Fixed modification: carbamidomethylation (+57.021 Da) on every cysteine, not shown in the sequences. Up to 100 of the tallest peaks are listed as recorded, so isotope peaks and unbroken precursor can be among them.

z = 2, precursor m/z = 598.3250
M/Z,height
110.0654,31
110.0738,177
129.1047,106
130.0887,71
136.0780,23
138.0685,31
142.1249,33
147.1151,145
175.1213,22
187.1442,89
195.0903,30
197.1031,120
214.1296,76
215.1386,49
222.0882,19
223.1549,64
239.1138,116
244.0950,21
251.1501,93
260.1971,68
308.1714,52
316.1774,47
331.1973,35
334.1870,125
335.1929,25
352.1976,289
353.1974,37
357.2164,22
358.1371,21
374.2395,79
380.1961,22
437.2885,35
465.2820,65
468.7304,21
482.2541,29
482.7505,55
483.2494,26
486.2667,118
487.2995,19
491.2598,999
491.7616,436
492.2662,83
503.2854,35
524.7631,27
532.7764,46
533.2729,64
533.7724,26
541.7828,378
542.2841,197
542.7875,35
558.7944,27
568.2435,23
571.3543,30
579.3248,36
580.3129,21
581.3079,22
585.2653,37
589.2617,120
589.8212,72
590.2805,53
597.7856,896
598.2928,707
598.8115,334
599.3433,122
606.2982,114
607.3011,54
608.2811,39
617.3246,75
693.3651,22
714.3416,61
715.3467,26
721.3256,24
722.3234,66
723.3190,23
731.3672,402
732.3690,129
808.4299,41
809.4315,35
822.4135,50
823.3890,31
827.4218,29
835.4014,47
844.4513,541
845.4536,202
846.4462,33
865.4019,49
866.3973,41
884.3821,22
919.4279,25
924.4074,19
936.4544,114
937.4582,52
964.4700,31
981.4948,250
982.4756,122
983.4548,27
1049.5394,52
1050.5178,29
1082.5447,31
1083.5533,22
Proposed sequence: ITHLNNENLK, probability 0.99
Modified residues: none; Elemental formula: C51H86N16O17; Precursor mass error: -0.2 ppm; Share of listed intensity explained: 55%; Backbone bonds with an ion: 9 of 9; Order not fixed by the main ion series: none
Assigned peaks: {"130.0887": "y1-NH3", "147.1151": "y1", "187.1442": "a2", "215.1386": "b2", "223.1549": "internal HL-CO", "239.1138": "internal TH", "244.0950": "internal NE", "251.1501": "internal HL", "260.1971": "y2", "334.1870": "b3-H2O", "335.1929": "b3-H2O M+1", "352.1976": "b3", "353.1974": "b3 M+1", "357.2164": "y3-NH3", "358.1371": "internal NNE", "374.2395": "y3", "437.2885": "a4", "465.2820": "b4", "468.7304": "b8 2+", "482.2541": "y8-H2O 2+", "482.7505": "y8-NH3 2+", "483.2494": "y8-NH3 2+ M+1", "491.2598": "y8 2+", "491.7616": "y8 2+ M+1", "492.2662": "y8 2+ M+2", "503.2854": "y4", "532.7764": "y9-H2O 2+", "533.2729": "y9-NH3 2+", "533.7724": "y9-NH3 2+ M+1", "541.7828": "y9 2+", "542.2841": "y9 2+ M+1", "542.7875": "y9 2+ M+2", "579.3248": "b5", "617.3246": "y5", "693.3651": "b6", "714.3416": "y6-NH3", "715.3467": "y6-NH3 M+1", "731.3672": "y6", "732.3690": "y6 M+1", "822.4135": "b7", "827.4218": "y7-NH3", "844.4513": "y7", "845.4536": "y7 M+1", "919.4279": "b8-NH3", "936.4544": "b8", "937.4582": "b8 M+1", "1049.5394": "b9"}

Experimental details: Derived from Homo sapiens. Method used for fragmentation: HCD.